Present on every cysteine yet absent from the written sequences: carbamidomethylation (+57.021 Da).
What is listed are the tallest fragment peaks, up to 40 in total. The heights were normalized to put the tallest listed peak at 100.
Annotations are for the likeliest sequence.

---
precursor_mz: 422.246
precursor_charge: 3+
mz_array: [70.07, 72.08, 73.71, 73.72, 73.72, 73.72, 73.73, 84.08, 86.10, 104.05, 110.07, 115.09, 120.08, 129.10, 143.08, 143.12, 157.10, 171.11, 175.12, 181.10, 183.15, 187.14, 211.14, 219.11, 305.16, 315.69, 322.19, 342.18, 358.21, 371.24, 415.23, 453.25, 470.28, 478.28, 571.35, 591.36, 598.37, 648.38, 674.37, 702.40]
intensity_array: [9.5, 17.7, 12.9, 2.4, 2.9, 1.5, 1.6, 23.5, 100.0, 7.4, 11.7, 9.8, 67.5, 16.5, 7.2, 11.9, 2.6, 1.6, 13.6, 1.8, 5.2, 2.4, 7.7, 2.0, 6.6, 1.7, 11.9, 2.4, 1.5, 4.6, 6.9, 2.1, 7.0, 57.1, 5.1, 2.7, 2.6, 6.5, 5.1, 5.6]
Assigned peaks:
70.07: imm(P)
72.08: imm(V)
84.08: imm(K-NH3)
86.10: imm(L/I)
104.05: imm(M)
120.08: imm(F)
129.10: GV-CO internal
143.12: GL-CO internal
157.10: GV internal
171.11: GL internal
175.12: y1+
183.15: PL-CO internal
211.14: PL internal
305.16: y2-NH3+
322.19: y2+
342.18: MPL internal
358.21: PLF internal
415.23: PLFG internal
453.25: b4-NH3+
470.28: b4+
478.28: y4+
591.36: y5+
648.38: y6+
674.37: b6+
Putative peptide: KMPLFGLGVFR - very high
PTMs: none | Calculated monoisotopic mass: 1263.7162 Da | Share of listed intensity explained: 84% | Source protein: NADP-dependent oxidoreductase domain-containing protein (NEMVEDRAFT_v1g117787, A7SGW6)

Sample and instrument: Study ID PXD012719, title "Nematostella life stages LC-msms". The sample was sourced from Nematostella vectensis. Protease used: trypsin. The data come from Q Exactive. Charge deconvolution was applied to those fragments whose charge was readable.